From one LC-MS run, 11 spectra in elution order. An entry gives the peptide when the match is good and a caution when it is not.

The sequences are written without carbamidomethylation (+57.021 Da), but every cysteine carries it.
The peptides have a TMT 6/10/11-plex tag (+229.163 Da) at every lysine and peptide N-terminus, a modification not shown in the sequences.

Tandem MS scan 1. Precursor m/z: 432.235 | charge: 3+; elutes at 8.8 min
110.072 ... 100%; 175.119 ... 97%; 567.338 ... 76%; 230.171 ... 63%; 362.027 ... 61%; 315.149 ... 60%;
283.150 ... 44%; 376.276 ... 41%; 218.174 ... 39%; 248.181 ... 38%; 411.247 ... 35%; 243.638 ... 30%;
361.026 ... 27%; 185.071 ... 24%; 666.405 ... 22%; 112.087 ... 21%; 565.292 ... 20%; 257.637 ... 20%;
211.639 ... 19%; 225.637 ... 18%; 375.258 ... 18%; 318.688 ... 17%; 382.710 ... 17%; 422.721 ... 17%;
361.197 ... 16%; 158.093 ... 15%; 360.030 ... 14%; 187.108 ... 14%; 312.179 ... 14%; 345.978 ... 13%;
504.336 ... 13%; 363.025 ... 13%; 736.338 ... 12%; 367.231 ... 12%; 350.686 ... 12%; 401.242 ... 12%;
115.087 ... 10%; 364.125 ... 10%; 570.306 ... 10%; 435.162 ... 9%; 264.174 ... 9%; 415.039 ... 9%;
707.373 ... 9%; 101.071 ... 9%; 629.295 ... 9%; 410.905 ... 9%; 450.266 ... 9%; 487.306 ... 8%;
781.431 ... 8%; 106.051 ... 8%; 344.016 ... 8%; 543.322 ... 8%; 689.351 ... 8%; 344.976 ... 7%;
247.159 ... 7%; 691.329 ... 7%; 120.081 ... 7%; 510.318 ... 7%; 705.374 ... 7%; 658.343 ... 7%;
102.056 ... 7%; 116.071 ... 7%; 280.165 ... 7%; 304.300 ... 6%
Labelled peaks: 175.119: y1 +R, 312.179: y2 +H, 411.247: y3 +V, 510.318: y4 +V, 567.338: y5 +G, 666.405: y6 +V, 781.431: y7 +D, 257.637: b2++ +M(ox)H, 629.295: b3 +D, 315.149: b3++, 158.093: y1-NH3, 382.710: y7-NH3++, 450.266: b2-CH4SO, 565.292: b3-CH4SO, 410.905: prec-CH4SO+++, 110.072: Imm-H, 112.087: Imm-R-NH3, 230.171: whole tag
Best hit: M(ox)HDVGVVHR [95%]
Formula: C52[13C]4H92N17[15N]O15S
Backbone bonds with an ion: 7 of 8
Species: Rattus norvegicus
Precursor neutral mass: 1293.683 Da
Peptide ends: one end was not made by the enzyme
Residues the ladder does not order: M1-H2

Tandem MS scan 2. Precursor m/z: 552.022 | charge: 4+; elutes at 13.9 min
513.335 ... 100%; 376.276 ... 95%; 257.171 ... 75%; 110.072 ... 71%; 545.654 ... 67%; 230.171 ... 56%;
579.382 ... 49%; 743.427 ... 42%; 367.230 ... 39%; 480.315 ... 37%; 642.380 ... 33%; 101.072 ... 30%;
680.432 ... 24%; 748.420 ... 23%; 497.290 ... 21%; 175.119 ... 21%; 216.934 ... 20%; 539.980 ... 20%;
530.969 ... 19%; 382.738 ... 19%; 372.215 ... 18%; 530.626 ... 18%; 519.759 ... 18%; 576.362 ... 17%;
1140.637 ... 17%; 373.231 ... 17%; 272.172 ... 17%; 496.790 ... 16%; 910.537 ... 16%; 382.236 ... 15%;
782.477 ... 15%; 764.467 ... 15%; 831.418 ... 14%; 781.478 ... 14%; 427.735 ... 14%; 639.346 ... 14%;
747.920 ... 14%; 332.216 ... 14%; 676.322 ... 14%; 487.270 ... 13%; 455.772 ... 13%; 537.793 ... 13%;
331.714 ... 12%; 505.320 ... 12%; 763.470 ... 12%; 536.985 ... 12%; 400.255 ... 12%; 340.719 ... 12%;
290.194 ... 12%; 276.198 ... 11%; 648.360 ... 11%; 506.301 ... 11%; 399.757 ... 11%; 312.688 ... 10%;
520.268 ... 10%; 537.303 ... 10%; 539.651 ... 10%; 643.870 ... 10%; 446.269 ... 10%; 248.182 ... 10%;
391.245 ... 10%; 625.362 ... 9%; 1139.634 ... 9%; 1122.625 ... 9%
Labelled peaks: none made
Best hit: no peptide assigned
Precursor neutral mass: 2204.059 Da

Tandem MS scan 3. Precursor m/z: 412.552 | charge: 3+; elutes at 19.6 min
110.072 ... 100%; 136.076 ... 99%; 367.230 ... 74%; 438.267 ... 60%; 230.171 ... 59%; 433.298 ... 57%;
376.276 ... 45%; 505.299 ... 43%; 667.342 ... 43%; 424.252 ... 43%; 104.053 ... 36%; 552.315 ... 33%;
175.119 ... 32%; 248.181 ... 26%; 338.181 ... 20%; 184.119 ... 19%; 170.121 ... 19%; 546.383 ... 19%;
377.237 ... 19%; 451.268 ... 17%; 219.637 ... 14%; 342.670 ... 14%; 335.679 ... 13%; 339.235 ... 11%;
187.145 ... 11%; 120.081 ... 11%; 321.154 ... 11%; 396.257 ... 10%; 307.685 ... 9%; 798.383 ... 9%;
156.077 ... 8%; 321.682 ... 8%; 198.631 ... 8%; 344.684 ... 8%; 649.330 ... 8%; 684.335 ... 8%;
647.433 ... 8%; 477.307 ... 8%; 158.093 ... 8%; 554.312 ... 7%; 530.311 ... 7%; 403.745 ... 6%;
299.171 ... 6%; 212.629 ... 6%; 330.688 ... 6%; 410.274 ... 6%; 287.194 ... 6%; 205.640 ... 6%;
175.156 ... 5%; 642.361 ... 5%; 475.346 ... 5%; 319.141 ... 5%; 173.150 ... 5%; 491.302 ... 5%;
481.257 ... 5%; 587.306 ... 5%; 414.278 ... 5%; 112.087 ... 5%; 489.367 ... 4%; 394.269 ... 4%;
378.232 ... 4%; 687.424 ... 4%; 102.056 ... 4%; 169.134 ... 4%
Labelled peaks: 175.119: y1 +R, 338.181: y2 +Y, 451.268: y3 +L, 552.315: y4 +T, 667.342: y5 +D, 798.383: y6 +M, 367.230: b1 +H, 184.119: b1++, 438.267: b2 +A, 219.637: b2++, 684.335: b4 +MD, 342.670: b4++, 158.093: y1-NH3, 321.154: y2-NH3, 649.330: y5-H2O, 339.235: a1, 410.274: a2, 104.053: Imm-M, 110.072: Imm-H, 112.087: Imm-R-NH3, 136.076: Imm-Y, 230.171: whole tag
Best hit: HAMDTLYR [99%]
Formula: C51[13C]4H87N14[15N]O15S
Backbone bonds with an ion: 7 of 7
Species: Rattus norvegicus
Precursor neutral mass: 1234.634 Da
Peptide ends: one end was not made by the enzyme
Residues the ladder does not order: none

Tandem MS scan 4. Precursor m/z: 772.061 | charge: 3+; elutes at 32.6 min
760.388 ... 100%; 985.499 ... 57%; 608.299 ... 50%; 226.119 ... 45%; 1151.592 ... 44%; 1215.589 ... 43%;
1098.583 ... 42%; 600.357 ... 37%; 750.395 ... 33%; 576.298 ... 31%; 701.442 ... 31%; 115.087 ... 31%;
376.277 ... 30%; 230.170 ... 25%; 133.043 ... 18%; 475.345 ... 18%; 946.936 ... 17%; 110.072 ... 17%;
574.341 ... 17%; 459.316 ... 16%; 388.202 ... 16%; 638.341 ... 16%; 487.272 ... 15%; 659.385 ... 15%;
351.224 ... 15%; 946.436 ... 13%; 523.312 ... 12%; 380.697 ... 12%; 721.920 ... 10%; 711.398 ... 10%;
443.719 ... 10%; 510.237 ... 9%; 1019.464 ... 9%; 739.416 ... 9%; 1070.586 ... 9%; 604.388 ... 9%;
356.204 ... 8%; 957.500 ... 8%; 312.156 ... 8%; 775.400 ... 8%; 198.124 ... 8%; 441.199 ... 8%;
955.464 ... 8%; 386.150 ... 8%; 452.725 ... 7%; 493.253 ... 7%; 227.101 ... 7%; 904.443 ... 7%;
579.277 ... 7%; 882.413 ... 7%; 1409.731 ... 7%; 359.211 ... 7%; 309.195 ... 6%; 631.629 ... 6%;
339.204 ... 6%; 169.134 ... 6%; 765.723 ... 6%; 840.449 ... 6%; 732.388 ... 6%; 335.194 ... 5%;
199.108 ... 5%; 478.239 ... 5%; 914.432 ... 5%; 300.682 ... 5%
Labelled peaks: 376.277: y1 +K, 523.312: y2 +M(ox), 638.341: y3 +D, 775.400: y4 +H, 388.202: y4++, 904.443: y5 +E, 452.725: y5++, 1019.464: y6 +D, 510.237: y6++, 1215.589: y8 +PV, 608.299: y8++, 359.211: b1 +E, 487.272: b2 +Q, 600.357: b3 +I, 760.388: b4 +C, 985.499: b6 +PQ, 1098.583: b7 +I, 1409.731: b10 +PVD, 459.316: y2-CH4SO, 574.341: y3-CH4SO, 711.398: y4-CH4SO, 356.204: y4-CH4SO++, 840.449: y5-CH4SO, 443.719: y5-H2O++, 955.464: y6-CH4SO, 478.239: y6-CH4SO++, 1151.592: y8-CH4SO, 576.298: y8-CH4SO++, 732.388: a4, 957.500: a6, 1070.586: a7, 750.395: prec-CH4SO+++, 765.723: prec-H2O+++, 198.124: internal PQ-CO, 226.119: internal PQ, 312.156: internal PVD, 339.204: internal PQI, 386.150: internal CPQ, 441.199: internal PVDE, 110.072: Imm-H, 133.043: Imm-C(cam), 230.170: whole tag
Best hit: EQICPQIPVDEHDM(ox)K as its M+1 isotope [99%]
Formula: C93[13C]8H163N23[15N]2O32S2
Backbone bonds with an ion: 12 of 14
Species: Rattus norvegicus
Precursor neutral mass: 2313.161 Da (M+1 peak)
Residues the ladder does not order: P5-Q6, P8-V9

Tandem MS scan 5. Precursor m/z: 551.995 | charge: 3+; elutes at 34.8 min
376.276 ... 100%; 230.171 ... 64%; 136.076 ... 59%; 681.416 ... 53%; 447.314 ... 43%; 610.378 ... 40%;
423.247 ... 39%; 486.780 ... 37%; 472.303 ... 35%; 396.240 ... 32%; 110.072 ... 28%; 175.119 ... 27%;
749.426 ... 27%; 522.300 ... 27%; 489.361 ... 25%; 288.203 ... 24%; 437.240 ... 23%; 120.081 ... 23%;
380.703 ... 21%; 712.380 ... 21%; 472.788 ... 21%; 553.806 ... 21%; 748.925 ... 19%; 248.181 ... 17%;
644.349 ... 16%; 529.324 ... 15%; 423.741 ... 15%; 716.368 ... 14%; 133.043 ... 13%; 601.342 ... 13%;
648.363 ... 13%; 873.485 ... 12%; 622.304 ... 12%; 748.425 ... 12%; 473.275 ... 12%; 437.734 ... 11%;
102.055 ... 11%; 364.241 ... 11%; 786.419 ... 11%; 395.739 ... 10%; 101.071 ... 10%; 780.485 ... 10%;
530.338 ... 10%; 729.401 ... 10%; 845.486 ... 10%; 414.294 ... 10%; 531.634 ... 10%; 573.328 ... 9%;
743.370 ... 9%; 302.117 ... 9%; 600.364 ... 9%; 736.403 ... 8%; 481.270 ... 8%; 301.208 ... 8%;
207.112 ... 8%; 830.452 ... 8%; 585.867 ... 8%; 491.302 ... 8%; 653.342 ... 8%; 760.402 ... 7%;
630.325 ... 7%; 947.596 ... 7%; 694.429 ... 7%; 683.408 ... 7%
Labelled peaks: 376.276: y1 +K, 447.314: y2 +A, 610.378: y3 +Y, 681.416: y4 +A, 780.485: y5 +V, 760.402: b4, 380.703: b4++, 873.485: b5 +L, 486.780: b6++ +V, 522.300: b7++ +A, 743.370: b4-NH3, 845.486: a5, 102.055: Imm-E, 136.076: Imm-Y, 230.171: whole tag
Best hit: RMENLVAYAK as its M+1 isotope [99%]
Formula: C68[13C]8H127N17[15N]2O19S
Backbone bonds with an ion: 6 of 9
Species: Rattus norvegicus
Precursor neutral mass: 1652.963 Da (M+1 peak)
Residues the ladder does not order: R1-N4

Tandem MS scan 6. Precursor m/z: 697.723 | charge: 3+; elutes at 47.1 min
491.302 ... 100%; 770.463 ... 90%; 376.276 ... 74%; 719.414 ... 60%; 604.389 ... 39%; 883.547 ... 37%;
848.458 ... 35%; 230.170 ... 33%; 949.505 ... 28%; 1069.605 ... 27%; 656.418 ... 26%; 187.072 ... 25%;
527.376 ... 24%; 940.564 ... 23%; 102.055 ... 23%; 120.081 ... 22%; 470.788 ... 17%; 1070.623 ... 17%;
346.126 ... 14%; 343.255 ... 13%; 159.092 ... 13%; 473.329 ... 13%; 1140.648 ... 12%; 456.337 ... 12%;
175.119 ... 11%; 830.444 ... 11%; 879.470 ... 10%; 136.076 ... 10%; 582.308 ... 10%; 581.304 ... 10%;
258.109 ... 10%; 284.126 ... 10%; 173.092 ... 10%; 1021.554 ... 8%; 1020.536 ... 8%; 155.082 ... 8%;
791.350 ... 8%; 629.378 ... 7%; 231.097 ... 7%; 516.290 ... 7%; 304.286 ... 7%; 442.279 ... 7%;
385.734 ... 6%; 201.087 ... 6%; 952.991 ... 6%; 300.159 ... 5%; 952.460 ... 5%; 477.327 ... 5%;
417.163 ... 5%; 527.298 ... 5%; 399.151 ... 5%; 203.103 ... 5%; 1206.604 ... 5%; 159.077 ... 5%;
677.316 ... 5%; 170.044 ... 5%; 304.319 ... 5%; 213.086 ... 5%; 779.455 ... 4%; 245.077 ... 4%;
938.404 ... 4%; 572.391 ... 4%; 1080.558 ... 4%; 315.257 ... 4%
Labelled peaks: 376.276: y1 +K, 491.302: y2 +D, 604.389: y3 +I, 719.414: y4 +D, 848.458: y5 +E, 949.505: y6 +T, 1020.536: y7 +A, 1206.604: y9 +GE, 343.255: b1 +I, 456.337: b2 +L, 527.376: b3 +A, 656.418: b4 +E, 770.463: b5 +N, 883.547: b6 +L, 940.564: b7 +G, 1069.605: b8 +E, 1140.648: b9 +A, 830.444: y5-H2O, 315.257: a1, 155.082: internal AT-H2O, 159.077: internal GE-CO, 173.092: internal AT, 187.072: internal GE, 201.087: internal AE, 203.103: internal TE-CO, 213.086: internal TE-H2O, 231.097: internal TE, 245.077: internal ED, 258.109: internal GEA, 346.126: internal TED, 417.163: internal ATED, 102.055: Imm-E, 230.170: whole tag
Best hit: ILAENLGEATEDIDK as its M+2 isotope [99%]
Formula: C85[13C]8H155N19[15N]2O32
Backbone bonds with an ion: 14 of 14
Species: Rattus norvegicus
Precursor neutral mass: 2090.147 Da (M+2 peak)
Residues the ladder does not order: none

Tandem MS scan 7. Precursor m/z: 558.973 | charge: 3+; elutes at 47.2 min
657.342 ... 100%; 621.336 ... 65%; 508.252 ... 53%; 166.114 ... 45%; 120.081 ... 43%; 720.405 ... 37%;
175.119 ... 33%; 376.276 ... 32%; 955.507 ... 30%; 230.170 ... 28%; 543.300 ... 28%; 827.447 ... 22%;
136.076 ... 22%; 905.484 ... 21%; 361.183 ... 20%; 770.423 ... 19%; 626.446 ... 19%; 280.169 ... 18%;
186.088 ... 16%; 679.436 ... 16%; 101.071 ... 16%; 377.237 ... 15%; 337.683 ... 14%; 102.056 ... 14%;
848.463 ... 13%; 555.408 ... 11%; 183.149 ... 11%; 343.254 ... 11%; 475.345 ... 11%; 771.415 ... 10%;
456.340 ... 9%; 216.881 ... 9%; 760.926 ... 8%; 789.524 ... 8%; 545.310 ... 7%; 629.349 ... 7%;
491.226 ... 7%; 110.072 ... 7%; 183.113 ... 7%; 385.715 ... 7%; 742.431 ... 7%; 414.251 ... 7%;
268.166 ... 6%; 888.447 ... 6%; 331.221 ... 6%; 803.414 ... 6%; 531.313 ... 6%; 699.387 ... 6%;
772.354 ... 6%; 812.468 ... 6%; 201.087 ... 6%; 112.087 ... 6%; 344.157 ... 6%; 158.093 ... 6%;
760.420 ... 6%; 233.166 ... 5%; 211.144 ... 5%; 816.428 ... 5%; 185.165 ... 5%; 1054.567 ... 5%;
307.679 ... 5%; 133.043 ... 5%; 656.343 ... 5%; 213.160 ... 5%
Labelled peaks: 175.119: y1 +R, 361.183: y3 +GE, 508.252: y4 +F, 621.336: y5 +L, 720.405: y6 +V, 848.463: y7 +Q, 905.484: y8 +G, 414.251: b2 +PS, 543.300: b3 +E, 657.342: b4 +N, 770.423: b5 +L, 827.447: b6 +G, 955.507: b7 +Q, 1054.567: b8 +V, 158.093: y1-NH3, 344.157: y3-NH3, 491.226: y4-NH3, 629.349: a4, 742.431: a5, 185.165: internal VL-CO, 186.088: internal GQ, 213.160: internal VL, 101.071: Imm-Q, 102.056: Imm-E, 112.087: Imm-R-NH3, 120.081: Imm-F, 230.170: whole tag
Best hit: PSENLGQVLFGER [99%]
Formula: C71[13C]4H120N19[15N]O23
Backbone bonds with an ion: 10 of 12
Species: Rattus norvegicus
Precursor neutral mass: 1673.897 Da
Residues the ladder does not order: P1-S2, G11-E12

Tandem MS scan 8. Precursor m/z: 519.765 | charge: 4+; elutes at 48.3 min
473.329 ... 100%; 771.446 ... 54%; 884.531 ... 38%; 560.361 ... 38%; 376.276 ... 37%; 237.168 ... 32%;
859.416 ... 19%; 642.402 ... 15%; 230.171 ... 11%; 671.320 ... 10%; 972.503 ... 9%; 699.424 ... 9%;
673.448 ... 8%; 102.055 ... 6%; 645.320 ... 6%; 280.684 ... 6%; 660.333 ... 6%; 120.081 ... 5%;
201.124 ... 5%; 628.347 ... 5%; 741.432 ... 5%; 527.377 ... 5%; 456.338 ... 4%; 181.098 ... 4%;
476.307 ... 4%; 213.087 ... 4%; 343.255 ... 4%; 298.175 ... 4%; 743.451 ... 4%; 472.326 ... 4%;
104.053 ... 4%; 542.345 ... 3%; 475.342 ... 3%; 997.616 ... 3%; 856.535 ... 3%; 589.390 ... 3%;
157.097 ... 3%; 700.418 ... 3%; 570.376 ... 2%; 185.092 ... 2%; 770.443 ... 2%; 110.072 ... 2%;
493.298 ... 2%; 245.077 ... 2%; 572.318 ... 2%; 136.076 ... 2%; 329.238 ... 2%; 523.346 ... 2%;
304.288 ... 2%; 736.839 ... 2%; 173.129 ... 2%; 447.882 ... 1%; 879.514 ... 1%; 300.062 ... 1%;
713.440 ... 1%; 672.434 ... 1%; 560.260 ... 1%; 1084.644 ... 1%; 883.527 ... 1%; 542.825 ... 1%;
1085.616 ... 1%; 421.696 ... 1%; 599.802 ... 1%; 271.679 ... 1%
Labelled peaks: 376.276: y1 +K, 473.329: y2 +P, 237.168: y2++, 329.238: b1 +V, 476.307: b2 +F, 589.390: b3 +I, 671.320: b9++, 736.839: b10++ +M, 672.434: b4-H2O, 104.053: Imm-M, 110.072: Imm-H, 120.081: Imm-F, 230.171: whole tag
Best hit: VFITDDFHDMMPK plus a sodium ion in place of a proton (+21.982 Da), site not determined [90%]
Species: Rattus norvegicus
Precursor neutral mass: 2075.031 Da

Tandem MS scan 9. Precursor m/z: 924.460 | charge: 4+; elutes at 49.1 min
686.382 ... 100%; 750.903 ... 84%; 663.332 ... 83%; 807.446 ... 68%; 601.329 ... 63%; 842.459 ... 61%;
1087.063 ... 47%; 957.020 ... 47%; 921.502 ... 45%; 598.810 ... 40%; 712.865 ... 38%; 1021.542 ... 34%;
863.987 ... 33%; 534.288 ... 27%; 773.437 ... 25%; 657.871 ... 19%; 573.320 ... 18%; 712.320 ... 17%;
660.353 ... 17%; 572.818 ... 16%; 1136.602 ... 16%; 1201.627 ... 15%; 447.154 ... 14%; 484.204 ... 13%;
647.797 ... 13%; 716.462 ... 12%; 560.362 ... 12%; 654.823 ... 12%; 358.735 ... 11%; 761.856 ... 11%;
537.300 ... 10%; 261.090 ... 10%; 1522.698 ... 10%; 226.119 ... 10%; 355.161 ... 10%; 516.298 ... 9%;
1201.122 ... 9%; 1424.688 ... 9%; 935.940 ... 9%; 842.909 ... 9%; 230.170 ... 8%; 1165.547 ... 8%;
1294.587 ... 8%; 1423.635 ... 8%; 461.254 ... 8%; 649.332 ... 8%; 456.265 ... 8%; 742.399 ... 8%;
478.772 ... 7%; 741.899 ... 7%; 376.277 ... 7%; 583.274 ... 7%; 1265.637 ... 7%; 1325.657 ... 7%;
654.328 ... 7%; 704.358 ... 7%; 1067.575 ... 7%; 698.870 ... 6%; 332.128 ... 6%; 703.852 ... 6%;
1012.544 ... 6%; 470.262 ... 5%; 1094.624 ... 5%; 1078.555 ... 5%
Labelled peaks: 376.277: y1 +K, 560.362: y3 +PS, 716.462: y4 +R, 358.735: y4++, 537.300: y7++ +NQD, 572.818: y8++ +A, 601.329: y9++ +G, 657.871: y10++ +L, 686.382: y11++ +G, 750.903: y12++ +E, 807.446: y13++ +L, 863.987: y14++ +L, 921.502: y15++ +D, 957.020: y16++ +A, 1021.542: y17++ +E, 1087.063: y18++ +M, 1136.602: y19++ +V, 1201.122: y20++ +E, 1265.637: y21++ +E, 516.298: b3 +ASQ, 573.320: b4 +G, 660.353: b5 +S, 773.437: b6 +L, 1165.547: b9 +S(ph)PQ, 1294.587: b10 +E, 1423.635: b11 +E, 1522.698: b12 +V, 741.899: y12-H2O++, 1012.544: y17-H2O++, 1078.555: y18-NH3++, 842.459: b7-H3PO4, 1067.575: b9-H3PO4, 1325.657: b11-H3PO4, 226.119: internal PQ, 261.090: internal ME, 332.128: internal MEA, 355.161: internal PQE, 447.154: internal MEAD, 484.204: internal PQEE, 583.274: internal PQEEV, 230.170: whole tag, 742.399: y12-H2O++ iso1, 1201.627: y20++ iso1
Best hit: ASQGSLS(ph)PQEEVMEADLLEGLGANQDRPSK [98%]
Formula: C146[13C]8H255N40[15N]2O58PS
Backbone bonds with an ion: 22 of 29
Precursor neutral mass: 3693.811 Da
Residues the ladder does not order: A1-Q3, S7-Q9, N24-D26, P28-S29

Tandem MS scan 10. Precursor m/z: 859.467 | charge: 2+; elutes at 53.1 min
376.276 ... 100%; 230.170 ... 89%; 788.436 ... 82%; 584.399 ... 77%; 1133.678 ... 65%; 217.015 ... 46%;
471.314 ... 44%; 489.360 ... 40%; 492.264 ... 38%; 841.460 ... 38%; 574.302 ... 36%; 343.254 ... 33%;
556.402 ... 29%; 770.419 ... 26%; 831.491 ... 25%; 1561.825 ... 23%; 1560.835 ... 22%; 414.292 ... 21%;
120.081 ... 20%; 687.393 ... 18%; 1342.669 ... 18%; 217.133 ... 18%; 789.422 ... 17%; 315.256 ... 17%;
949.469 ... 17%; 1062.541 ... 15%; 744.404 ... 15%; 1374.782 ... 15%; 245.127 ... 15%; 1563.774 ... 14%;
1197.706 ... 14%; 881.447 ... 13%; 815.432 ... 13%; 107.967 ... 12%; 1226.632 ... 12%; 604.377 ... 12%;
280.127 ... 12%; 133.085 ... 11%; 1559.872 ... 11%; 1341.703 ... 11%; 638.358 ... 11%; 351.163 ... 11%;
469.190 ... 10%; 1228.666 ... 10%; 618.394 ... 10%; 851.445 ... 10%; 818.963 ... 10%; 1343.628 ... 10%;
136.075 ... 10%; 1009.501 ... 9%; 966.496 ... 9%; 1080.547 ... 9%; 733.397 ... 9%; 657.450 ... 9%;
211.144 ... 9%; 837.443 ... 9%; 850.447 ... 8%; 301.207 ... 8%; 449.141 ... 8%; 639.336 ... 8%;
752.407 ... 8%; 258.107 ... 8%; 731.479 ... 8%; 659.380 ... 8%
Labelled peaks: 376.276: y1 +K, 638.358: y3 +FD, 966.496: y6 +EQA, 1226.632: y8 +FL, 1341.703: y9 +N(deam), 492.264: b2 +FN(deam), 639.336: b3 +F, 752.407: b4 +L, 881.447: b5 +E, 1009.501: b6 +Q, 1080.547: b7 +A, 1342.669: b9 +FD, 949.469: y6-NH3, 1062.541: b7-H2O, 850.447: prec-H2O++, 120.081: Imm-F, 230.170: whole tag
Best hit: FN(deam)FLEQAFDK [99%]
Formula: C76[13C]8H122N14[15N]2O22
Backbone bonds with an ion: 8 of 9
Species: Rattus norvegicus
Precursor neutral mass: 1716.919 Da
Residues the ladder does not order: F8-D9

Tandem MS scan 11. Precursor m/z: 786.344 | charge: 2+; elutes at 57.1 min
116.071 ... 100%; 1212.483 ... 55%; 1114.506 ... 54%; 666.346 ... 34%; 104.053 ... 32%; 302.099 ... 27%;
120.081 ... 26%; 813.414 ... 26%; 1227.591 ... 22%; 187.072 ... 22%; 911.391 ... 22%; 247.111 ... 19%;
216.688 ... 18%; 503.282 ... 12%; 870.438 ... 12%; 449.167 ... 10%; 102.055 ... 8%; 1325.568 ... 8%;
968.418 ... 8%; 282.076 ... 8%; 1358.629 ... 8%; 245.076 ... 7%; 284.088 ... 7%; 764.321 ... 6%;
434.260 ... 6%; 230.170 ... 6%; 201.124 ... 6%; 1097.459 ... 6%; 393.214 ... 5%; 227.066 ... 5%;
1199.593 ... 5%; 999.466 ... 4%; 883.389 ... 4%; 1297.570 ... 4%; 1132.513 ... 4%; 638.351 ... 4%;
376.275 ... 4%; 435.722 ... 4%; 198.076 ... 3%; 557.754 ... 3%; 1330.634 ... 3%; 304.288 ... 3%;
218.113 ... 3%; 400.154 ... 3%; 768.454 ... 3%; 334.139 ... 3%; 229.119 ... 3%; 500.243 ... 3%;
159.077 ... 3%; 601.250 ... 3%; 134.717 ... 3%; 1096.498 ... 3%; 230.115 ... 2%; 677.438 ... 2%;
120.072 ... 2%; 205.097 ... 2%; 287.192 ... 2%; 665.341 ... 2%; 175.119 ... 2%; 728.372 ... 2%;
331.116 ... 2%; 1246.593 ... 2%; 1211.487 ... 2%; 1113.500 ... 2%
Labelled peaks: 116.071: y1 +P, 247.111: y2 +M, 287.192: b1 +G, 434.260: b2 +F, 764.321: b4 +S(ph)Y, 911.391: b5 +F, 968.418: b6 +G, 1097.459: b7 +E, 1212.483: b8 +D, 1325.568: b9 +L, 503.282: b3-H3PO4, 666.346: b4-H3PO4, 813.414: b5-H3PO4, 870.438: b6-H3PO4, 1114.506: b8-H3PO4, 1227.591: b9-H3PO4, 1358.629: b10-H3PO4, 1297.570: a9, 159.077: internal GE-CO, 187.072: internal GE, 201.124: internal DL-CO, 205.097: internal FG, 227.066: internal ED-H2O, 229.119: internal DL, 245.076: internal ED, 284.088: internal GED-H2O, 302.099: internal GED, 334.139: internal FGE, 449.167: internal FGED, 102.055: Imm-E, 104.053: Imm-M, 120.081: Imm-F, 230.170: whole tag
Best hit: GFS(ph)YFGEDLMP [99%]
Formula: C67[13C]4H100N12[15N]O23PS
Backbone bonds with an ion: 9 of 10
Species: Rattus norvegicus
Precursor neutral mass: 1570.673 Da
Residues the ladder does not order: S3-Y4

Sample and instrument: organism=Rattus norvegicus. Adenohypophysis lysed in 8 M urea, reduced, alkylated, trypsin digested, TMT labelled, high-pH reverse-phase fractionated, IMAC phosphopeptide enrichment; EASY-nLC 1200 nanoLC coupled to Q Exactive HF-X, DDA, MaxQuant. The sample: material: adenohypophysis; multiplexed conditions: negative control and GnRH (gonadorelin) treated. Digested with trypsin. Fragmented using HCD.